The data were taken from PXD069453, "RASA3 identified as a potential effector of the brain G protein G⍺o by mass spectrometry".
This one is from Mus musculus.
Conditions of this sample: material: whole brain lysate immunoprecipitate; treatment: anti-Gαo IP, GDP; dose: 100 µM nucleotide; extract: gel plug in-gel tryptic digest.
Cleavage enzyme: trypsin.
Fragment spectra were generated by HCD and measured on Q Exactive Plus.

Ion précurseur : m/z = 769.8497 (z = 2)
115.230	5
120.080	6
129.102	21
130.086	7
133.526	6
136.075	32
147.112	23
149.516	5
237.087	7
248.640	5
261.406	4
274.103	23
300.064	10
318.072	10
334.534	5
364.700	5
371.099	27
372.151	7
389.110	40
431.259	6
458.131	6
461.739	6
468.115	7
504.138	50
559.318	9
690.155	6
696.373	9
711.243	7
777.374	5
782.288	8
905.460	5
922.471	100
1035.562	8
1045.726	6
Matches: {"C(pyrocam)SSADLPEHQGNLK": 0.70}
Precursor neutral mass: 1537.685 Da
Marked peaks:
y1 +K 147.112
y4 +GNL 431.259
y5 +Q 559.318
y6 +H 696.373
y8 +PE 922.471
y8^2+ 461.739
y9 +L 1035.562
b3 +C(pyrocam)SS 318.072
b4 +A 389.110
b5 +D 504.138
y1-18 129.102
y1-17 130.086
b3-18 300.064
b4-18 371.099
int(SAD) 274.103